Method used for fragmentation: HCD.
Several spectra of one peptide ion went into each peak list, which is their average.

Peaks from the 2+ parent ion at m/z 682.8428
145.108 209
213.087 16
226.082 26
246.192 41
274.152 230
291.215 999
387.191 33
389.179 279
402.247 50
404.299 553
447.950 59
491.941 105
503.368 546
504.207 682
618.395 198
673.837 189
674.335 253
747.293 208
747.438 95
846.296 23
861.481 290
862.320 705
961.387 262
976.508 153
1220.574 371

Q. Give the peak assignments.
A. 291.215 = y1 +K[iTRAQ4plex], 404.299 = y2 +L, 503.368 = y3 +V, 618.395 = y4 +D, 747.438 = y5 +E, 861.481 = y6 +N, 976.508 = y7 +D, 274.152 = b1 +[iTRAQ4plex]-E, 389.179 = b2 +D, 504.207 = b3 +D, 747.293 = b5 +NE, 862.320 = b6 +D, 961.387 = b7 +V, 673.837 = prec-H2O(2+), 674.335 = prec-NH3(2+), 145.108 = whole tag

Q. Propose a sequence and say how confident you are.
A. [iTRAQ4plex]-EDDNEDVLK[iTRAQ4plex], very high, 99%

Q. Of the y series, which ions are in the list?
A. y1, y2, y3, y4, y5, y6 and y7.